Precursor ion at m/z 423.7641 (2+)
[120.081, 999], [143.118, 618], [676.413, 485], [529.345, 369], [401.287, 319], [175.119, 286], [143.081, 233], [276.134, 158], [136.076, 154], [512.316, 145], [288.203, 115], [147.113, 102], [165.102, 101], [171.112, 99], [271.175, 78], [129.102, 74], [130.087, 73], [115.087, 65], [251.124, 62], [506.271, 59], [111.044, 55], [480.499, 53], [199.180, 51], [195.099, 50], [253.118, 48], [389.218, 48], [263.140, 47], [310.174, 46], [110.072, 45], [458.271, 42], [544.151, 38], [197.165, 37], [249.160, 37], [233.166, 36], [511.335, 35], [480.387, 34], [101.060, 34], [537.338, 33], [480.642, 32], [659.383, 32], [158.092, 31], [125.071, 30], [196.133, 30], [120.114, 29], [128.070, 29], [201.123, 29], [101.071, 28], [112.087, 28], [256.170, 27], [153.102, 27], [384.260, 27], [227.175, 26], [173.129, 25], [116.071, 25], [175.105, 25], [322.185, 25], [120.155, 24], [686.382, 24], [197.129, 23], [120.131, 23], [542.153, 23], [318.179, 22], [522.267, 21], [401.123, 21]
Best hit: GLFQLLR - 0.99
PTMs: none
Monoisotopic mass: 845.5123 Da
Intensity explained: 67%
Backbone bonds with an ion: 5 of 6
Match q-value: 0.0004
Source protein: Protein downstream neighbor of son homolog (hd, Q9VNA8)
Species: Drosophila melanogaster
Observed mass: 845.514 Da
Ions assigned: 175.119 (y1); 288.203 (y2); 401.287 (y3); 529.345 (y4); 676.413 (y5); 171.112 (b2); 318.179 (b3); 158.092 (y1-NH3); 271.175 (y2-NH3); 384.260 (y3-NH3); 511.335 (y4-H2O); 512.316 (y4-NH3); 659.383 (y5-NH3); 153.102 (b2-H2O); 143.118 (a2); 199.180 (internal LL-CO); 227.175 (internal LL); 276.134 (internal FQ); 389.218 (internal LFQ); 101.071 (immonium Q); 112.087 (immonium R-NH3); 120.081 (immonium F)

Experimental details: Sample source (organism): Drosophila melanogaster. Proteins were cut into peptides with trypsin. Fragmentation by HCD; spectra measured on Q Exactive.